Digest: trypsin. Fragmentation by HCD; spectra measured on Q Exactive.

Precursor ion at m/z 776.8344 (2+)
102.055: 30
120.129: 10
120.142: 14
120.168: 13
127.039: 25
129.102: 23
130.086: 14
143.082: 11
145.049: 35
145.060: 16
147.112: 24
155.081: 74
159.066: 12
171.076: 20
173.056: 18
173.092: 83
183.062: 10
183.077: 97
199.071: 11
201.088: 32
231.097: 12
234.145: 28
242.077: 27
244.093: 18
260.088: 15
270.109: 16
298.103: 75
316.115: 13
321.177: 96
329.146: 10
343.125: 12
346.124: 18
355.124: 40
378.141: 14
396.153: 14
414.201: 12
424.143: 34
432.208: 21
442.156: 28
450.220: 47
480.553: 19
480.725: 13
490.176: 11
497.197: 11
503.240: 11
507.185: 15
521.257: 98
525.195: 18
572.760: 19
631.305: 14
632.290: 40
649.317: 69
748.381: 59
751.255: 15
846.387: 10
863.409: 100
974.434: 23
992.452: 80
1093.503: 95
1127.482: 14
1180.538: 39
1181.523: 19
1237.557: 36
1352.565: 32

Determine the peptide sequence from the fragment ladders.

At charge 2+, a precursor m/z of 776.8344 gives a neutral mass of 1551.654 Da.

With water plus a proton (19.018) as the starting point, the y ladder from the C-terminus reads:
y1 147.112: +128.094 = K
y2 234.145: +87.033 = S
y3 321.177: +87.032 = S
y4 450.220: +129.043 = E
y5 521.257: +71.037 = A
y6 649.317: +128.060 = Q
y7 748.381: +99.064 = V
y8 863.409: +115.028 = D
y9 992.452: +129.043 = E
y10 1093.503: +101.051 = T
y11 1180.538: +87.035 = S
y12 1237.557: +57.019 = G
y13 1352.565: +115.008 = D
Delta (MH+ - last y): 200.10 = perhaps A + E, or L/I + S, or T + V (order unknown)

Stepping through the b ions from the N-terminus, beginning from a proton (1.007):
b2 201.088: +200.081 = perhaps A + E, or C + P (order unknown)
b3 316.115: +115.027 = D

These singly charged ions give only part of the sequence: <200.081>DGSTEDVQAESSK.

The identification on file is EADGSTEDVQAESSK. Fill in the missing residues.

Gap 200.081 -> EA (200.080)
Peptide mass: 1551.654 Da (calculated).

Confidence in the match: 99%
Identified fragments:
| m/z | ion |
|---|---|
| 147.112 | y1 |
| 234.145 | y2 |
| 321.177 | y3 |
| 450.220 | y4 |
| 521.257 | y5 |
| 649.317 | y6 |
| 748.381 | y7 |
| 863.409 | y8 |
| 432.208 | y8(2+) |
| 992.452 | y9 |
| 1093.503 | y10 |
| 1180.538 | y11 |
| 1237.557 | y12 |
| 1352.565 | y13 |
| 201.088 | b2 |
| 316.115 | b3 |
| 129.102 | y1-H2O |
| 130.086 | y1-NH3 |
| 503.240 | y5-H2O |
| 631.305 | y6-H2O |
| 632.290 | y6-NH3 |
| 846.387 | y8-NH3 |
| 974.434 | y9-H2O |
| 183.077 | b2-H2O |
| 298.103 | b3-H2O |
| 355.124 | b4-H2O |
| 442.156 | b5-H2O |
| 102.055 | a1 |
| 173.092 | a2 |
| 145.060 | int GS |
| 173.056 | int DG |
| 231.097 | int TE |
| 242.077 | int DGS-H2O |
| 244.093 | int ADG |
| 260.088 | int DGS |
| 329.146 | int QAE |
| 346.124 | int TED |
| 414.201 | int DVQA |